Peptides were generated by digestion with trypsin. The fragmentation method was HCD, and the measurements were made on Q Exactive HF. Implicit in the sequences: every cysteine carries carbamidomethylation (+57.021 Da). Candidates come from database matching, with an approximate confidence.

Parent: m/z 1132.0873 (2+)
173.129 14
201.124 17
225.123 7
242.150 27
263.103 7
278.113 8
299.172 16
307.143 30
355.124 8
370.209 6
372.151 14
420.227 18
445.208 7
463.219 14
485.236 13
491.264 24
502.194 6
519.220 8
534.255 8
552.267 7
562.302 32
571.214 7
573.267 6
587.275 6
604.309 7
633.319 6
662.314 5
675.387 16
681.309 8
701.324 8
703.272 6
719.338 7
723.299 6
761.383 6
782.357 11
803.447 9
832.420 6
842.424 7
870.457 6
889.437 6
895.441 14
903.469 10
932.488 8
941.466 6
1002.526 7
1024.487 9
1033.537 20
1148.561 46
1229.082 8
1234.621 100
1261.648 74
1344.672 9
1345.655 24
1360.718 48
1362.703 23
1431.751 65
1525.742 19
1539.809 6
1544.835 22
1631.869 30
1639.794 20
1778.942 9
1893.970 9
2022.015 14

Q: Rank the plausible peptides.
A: IQGADFSLAVLDTEQIAALCK, probability 0.99

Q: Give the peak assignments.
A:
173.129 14 unassigned
201.124 17 unassigned
225.123 7 b2-NH3
242.150 27 b2
263.103 7 int. DF
278.113 8 unassigned
299.172 16 b3
307.143 30 y2
355.124 8 unassigned
370.209 6 b4
372.151 14 int. QGAD
420.227 18 y3
445.208 7 unassigned
463.219 14 unassigned
485.236 13 b5
491.264 24 y4
502.194 6 unassigned
519.220 8 unassigned
534.255 8 unassigned
552.267 7 unassigned
562.302 32 y5
571.214 7 unassigned
573.267 6 unassigned
587.275 6 unassigned
604.309 7 unassigned
633.319 6 unassigned
662.314 5 unassigned
675.387 16 y6
681.309 8 unassigned
701.324 8 b7-H2O
703.272 6 unassigned
719.338 7 b7
723.299 6 unassigned
761.383 6 unassigned
782.357 11 unassigned
803.447 9 y7
832.420 6 b8
842.424 7 unassigned
870.457 6 unassigned
889.437 6 unassigned
895.441 14 unassigned
903.469 10 unassigned
932.488 8 y8
941.466 6 unassigned
1002.526 7 b10
1024.487 9 unassigned
1033.537 20 y9
1148.561 46 y10
1229.082 8 unassigned
1234.621 100 unassigned
1261.648 74 y11
1344.672 9 unassigned
1345.655 24 unassigned
1360.718 48 y12
1362.703 23 unassigned
1431.751 65 y13
1525.742 19 unassigned
1539.809 6 unassigned
1544.835 22 y14
1631.869 30 y15
1639.794 20 unassigned
1778.942 9 y16
1893.970 9 y17
2022.015 14 y19
Likely interfering peptide: SLFDYNYQPLELTEEEFK (2+, m/z 1133.03): b2 (201.124), b4 (463.219), y4 (552.267), y5 (681.309), y6 (782.357), y7 (895.441), y8 (1024.487), y10 (1234.621), y12 (1525.742), y13 (1639.794)